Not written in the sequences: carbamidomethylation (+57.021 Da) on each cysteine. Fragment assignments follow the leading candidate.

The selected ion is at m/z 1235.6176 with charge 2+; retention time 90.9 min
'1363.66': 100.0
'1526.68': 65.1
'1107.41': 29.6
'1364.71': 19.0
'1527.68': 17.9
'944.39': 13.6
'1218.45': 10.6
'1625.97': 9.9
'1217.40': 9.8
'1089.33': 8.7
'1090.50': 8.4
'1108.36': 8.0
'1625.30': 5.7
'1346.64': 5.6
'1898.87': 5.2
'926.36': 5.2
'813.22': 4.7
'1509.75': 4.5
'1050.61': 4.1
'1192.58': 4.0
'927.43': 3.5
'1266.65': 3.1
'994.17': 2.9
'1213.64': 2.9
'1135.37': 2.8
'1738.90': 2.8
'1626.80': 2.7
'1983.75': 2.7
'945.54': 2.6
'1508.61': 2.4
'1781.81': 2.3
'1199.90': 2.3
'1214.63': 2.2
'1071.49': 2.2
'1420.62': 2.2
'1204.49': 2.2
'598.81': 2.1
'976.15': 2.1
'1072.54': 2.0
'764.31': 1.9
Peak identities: y9 at 1050.61; y11 at 1266.65; y12 at 1363.66; y13 at 1526.68; y14 at 1625.97; y15 at 1738.90; y16 at 1898.87; y18²⁺ at 1071.49; b8 at 944.39; b9 at 1107.41; b10 at 1204.49; b12 at 1420.62; y12-NH3 at 1346.64; y13-H2O at 1508.61; y13-NH3 at 1509.75; b8-H2O at 926.36; b9-H2O at 1089.33; b8+i at 945.54; b9+i at 1108.36; y12+i at 1364.71; y13+i at 1527.68; y14+i at 1626.80
Putative peptide: ISQQDCIVYPSENQLSDIINK[+6.0201]
Assignment confidence: fairly confident, 90%
Close rivals: none
Monoisotopic mass: 2469.2153 Da; Precursor mass error: +2.2 ppm; Matched intensity: 81%; Bond coverage: 8 of 20; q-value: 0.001; Order not fixed by the main ion series: I1-Q3, Q4-D5, S11-E12, N13-K21

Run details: The sample analysed here came from Saccharomyces cerevisiae. Sample conditions: run type: fraction series; material: daughter cells; time: one synchronized cell cycle from virgin G1 cells; fraction: 2. The digest was prepared with trypsin. Acquisition instrument: LTQ Orbitrap. Expect fragment mass errors of up to 0.5 m/z.